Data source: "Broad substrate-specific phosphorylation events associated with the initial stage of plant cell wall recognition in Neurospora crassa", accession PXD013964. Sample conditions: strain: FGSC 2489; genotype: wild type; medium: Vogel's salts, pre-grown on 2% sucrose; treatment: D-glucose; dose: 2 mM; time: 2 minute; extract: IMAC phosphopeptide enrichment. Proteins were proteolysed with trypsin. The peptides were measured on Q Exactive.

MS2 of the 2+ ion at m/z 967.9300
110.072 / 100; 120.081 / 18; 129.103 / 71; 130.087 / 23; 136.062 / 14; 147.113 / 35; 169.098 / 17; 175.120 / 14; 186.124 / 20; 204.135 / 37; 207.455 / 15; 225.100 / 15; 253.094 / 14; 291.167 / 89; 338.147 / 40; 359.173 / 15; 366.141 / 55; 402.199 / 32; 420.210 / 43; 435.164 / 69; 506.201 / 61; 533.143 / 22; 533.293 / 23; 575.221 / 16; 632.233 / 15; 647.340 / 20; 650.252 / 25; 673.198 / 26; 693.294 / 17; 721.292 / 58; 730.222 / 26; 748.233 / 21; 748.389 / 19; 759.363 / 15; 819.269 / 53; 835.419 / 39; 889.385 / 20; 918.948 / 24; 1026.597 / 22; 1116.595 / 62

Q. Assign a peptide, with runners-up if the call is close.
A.
1. [Acetyl]-ADHS[Phospho]ASGAPALSTNIESGK - 99%

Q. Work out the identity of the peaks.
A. 110.072 [immonium H]; 291.167 [y3]; 129.103 [y1-18]; 435.164 [b4-98]; 1116.595 [y11]; 506.201 [b5-98]; 721.292 [b8-98]; 366.141 [b3]; 819.269 [b8]; 420.210 [y4]; 338.147 [a3]; 835.419 [y8]; 204.135 [y2]; 147.113 [y1]; 402.199 [y4-18]; 673.198 [b6-18]; 730.222 [b7-18]; 650.252 [b7-98]; 918.948 [precursor-98^2]; 533.293 [y5]; 130.087 [y1-17]; 533.143 [b4]; 748.233 [b7]; 889.385 [b10-98]; 647.340 [y6]; 186.124 [y2-18]; 748.389 [y7]; 169.098 [int(AP)]; 225.100 [int(DH-28)]; 253.094 [int(DH)]

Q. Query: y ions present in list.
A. y1, y2, y3, y4, y5, y6, y7, y8 and y11.

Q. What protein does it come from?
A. Plasma membrane ATPase (pma-1, P07038), residues 2 to 20.

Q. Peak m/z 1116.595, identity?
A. For m/z 1116.595, the assignment is y11: the last 11 residues (PALSTNIESGK), charge 1+.

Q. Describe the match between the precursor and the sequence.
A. A theoretical m/z of 967.9282 puts the error at +1.9 ppm.